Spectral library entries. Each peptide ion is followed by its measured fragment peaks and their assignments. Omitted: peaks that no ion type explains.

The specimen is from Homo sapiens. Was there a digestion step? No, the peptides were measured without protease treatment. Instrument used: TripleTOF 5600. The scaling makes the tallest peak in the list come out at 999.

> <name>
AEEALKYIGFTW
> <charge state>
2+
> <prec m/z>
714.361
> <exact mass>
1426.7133
m/z=120.0820, I=140 <imm F>;
m/z=159.0930, I=119 <imm W>;
m/z=173.0930, I=462 <a2>;
m/z=201.0880, I=926 <b2>;
m/z=205.0990, I=889 <y1>;
m/z=221.1280, I=61 <int(FT-CO)>;
m/z=249.1230, I=79 <int(FT)>;
m/z=288.1350, I=107 <y2-H2O>;
m/z=306.1490, I=999 <y2>;
m/z=330.1260, I=273 <b3>;
m/z=401.1640, I=272 <b4>;
m/z=405.2480, I=117 <int(LKY)>;
m/z=435.1960, I=57 <y3-H2O>;
m/z=479.2580, I=58 <b9-H2O++>;
m/z=492.2170, I=116 <y4-H2O>;
m/z=514.2580, I=155 <b5>;
m/z=642.3410, I=123 <b6>;
m/z=787.4130, I=87 <b7-H2O>;
m/z=788.3970, I=49 <b7-NH3>;
m/z=805.3990, I=176 <b7>;
m/z=896.4650, I=68 <y7-H2O>;
m/z=918.4810, I=195 <b8>;
m/z=975.5030, I=100 <b9>;
m/z=1009.5420, I=92 <y8-H2O>;
m/z=1027.5710, I=74 <y8>;
m/z=1098.5930, I=59 <y9>;
m/z=1122.5970, I=222 <b10>;
m/z=1209.6140, I=63 <y10-H2O>;
m/z=1223.6270, I=102 <b11>;
m/z=1227.6500, I=64 <y10>
$$$$
How sure: 90%

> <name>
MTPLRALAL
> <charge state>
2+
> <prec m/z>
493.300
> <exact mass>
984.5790
m/z=70.0670, I=27 <imm P>;
m/z=104.0530, I=30 <imm M>;
m/z=132.1020, I=35 <y1>;
m/z=203.1380, I=35 <y2>;
m/z=205.1000, I=155 <a2>;
m/z=233.0980, I=57 <b2>;
m/z=367.2470, I=23 <int(PLR)>;
m/z=438.2810, I=33 <int(PLRA)>;
m/z=543.3590, I=32 <y5>;
m/z=551.3660, I=92 <int(PLRAL)>;
m/z=599.3360, I=12 <b5>;
m/z=656.4510, I=50 <y6>;
m/z=753.4950, I=999 <y7>;
m/z=783.4540, I=21 <b7>;
m/z=854.5370, I=41 <y8>
$$$$
How sure: 99%

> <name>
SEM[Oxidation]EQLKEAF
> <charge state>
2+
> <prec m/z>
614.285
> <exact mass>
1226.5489
m/z=86.0980, I=115 <imm L/I>;
m/z=120.0820, I=368 <imm F>;
m/z=166.0860, I=999 <y1>;
m/z=189.0870, I=516 <a2>;
m/z=217.0810, I=231 <b2>;
m/z=237.1230, I=221 <y2>;
m/z=300.1170, I=160 <b3-CH4SO>;
m/z=364.1140, I=183 <b3>;
m/z=494.2630, I=434 <y4>;
m/z=607.3500, I=138 <y5>;
m/z=621.2200, I=126 <b5>;
m/z=716.2910, I=136 <b6-H2O>;
m/z=718.3820, I=104 <y6-NH3>;
m/z=734.2980, I=143 <b6>;
m/z=735.4140, I=127 <y6>;
m/z=991.4480, I=153 <b8>;
m/z=1011.4680, I=337 <y8>;
m/z=1062.4659, I=204 <b9>
$$$$
How sure: 99%

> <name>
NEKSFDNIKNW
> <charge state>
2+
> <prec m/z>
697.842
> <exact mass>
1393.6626
m/z=205.0960, I=43 <y1>;
m/z=216.1000, I=137 <a2>;
m/z=302.1150, I=124 <y2-NH3>;
m/z=319.1450, I=217 <y2>;
m/z=377.1480, I=53 <int(FDN)>;
m/z=447.2360, I=200 <y3>;
m/z=470.2760, I=44 <int(NIKN)>;
m/z=789.3870, I=58 <y6>;
m/z=930.4220, I=65 <b8-H2O>;
m/z=936.4700, I=43 <y7>;
m/z=948.4560, I=131 <b8>;
m/z=1006.4720, I=30 <y8-NH3>;
m/z=1023.4880, I=150 <y8>;
m/z=1076.5350, I=107 <b9>;
m/z=1151.5890, I=142 <y9>;
m/z=1172.5770, I=90 <b10-H2O>;
m/z=1190.5770, I=144 <b10>;
m/z=1394.6639, I=999 <precursor>
$$$$
How sure: 99%